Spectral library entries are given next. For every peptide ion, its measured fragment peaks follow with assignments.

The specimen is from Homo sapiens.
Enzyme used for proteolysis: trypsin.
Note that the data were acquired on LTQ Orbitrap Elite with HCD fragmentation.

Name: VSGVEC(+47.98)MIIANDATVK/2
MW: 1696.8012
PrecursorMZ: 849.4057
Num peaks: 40
120.081 17
129.102 26 y1-H2O
130.086 10 y1-NH3
136.075 19
147.112 16 y1
169.097 10 b2-H2O
175.119 11
187.108 9 b2
226.118 40 b3-H2O
244.129 25 b3
246.180 10 y2
257.094 12
286.139 9 internal GVE
301.113 12 internal AND
315.202 22 a4
343.197 17 b4
347.228 20 y3
373.170 23 internal SGVE
384.150 10
418.264 27 y4
426.183 10
444.190 9
472.240 26 b5
510.253 12
515.282 41 y5-H2O
524.164 17
533.293 19 y5
541.261 16
543.255 12
573.234 9
623.231 34 b6
647.336 32 y6
655.201 17
672.298 20
718.371 100 y7
720.367 9
754.274 15 b7
831.456 86 y8
944.539 60 y9
1075.584 11 y10
P(correct): 90%

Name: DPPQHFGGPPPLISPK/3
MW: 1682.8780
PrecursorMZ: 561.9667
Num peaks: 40
120.081 89 immonium F
129.102 100 y1-H2O
130.086 19 y1-NH3
133.086 29
136.076 42
147.113 37 y1
157.133 44
159.091 16
173.092 43
175.118 37
185.092 83 a2
185.127 16
199.180 22
201.123 19
213.087 22 b2
215.139 16
226.118 18
226.153 17 y2-H2O
227.084 50
244.165 71 y2
245.095 49
272.169 37
303.099 20
331.199 38 y3
361.174 18
363.177 16 internal PQH
371.248 17
623.850 16 y12^2+
636.324 18
642.393 20
654.416 58 y6
693.318 26
721.333 43
736.377 24
737.356 29
751.472 64 y7
836.361 30 b8
850.450 26
962.567 26 y10
1194.576 51
P(correct): 99%